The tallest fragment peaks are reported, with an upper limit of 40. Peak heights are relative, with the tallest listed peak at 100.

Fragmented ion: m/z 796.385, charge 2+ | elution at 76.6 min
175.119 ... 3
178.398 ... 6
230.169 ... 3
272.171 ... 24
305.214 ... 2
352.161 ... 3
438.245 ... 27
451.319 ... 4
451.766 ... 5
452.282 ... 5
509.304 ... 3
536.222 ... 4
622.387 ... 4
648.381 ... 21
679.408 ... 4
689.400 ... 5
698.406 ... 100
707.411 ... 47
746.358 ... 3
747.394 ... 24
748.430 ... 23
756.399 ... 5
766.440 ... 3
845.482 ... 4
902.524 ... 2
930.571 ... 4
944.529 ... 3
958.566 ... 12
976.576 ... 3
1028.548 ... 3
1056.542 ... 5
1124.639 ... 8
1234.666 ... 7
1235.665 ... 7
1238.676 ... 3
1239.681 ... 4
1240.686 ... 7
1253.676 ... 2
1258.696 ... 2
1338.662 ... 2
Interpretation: [TMTpro]-FGLGS[Phospho]PLPS[Phospho]PR
Est. probability: 0.99
Could also be: none in contention
Chemical formula: C60[13C]7H109N15[15N]2O23P2 | Explained intensity: 42% | Bonds covered: 8 of 10 | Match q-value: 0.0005 | Protein: Nuclear factor of activated T-cells, cytoplasmic 4 (NFATC4, Q14934) | Position in protein: 209-219 | Organism: Homo sapiens
Peak identities:
175.119	y1
272.171	y2
536.222	y4
746.358	y6
452.282	b1
509.304	b2
622.387	b3
679.408	b4
1056.542	b7
438.245	y4-H3PO4
648.381	y6-H3PO4
748.430	b5-H3PO4
845.482	b6-H3PO4
958.566	b7-H3PO4
1028.548	a7
747.394	prec-H3PO4²⁺
305.214	cleaved tag

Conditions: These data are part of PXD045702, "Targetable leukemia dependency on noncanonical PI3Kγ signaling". Organism(s): Homo sapiens. Digested with trypsin. MS2 spectra: HCD, acquired on Orbitrap Fusion Lumos.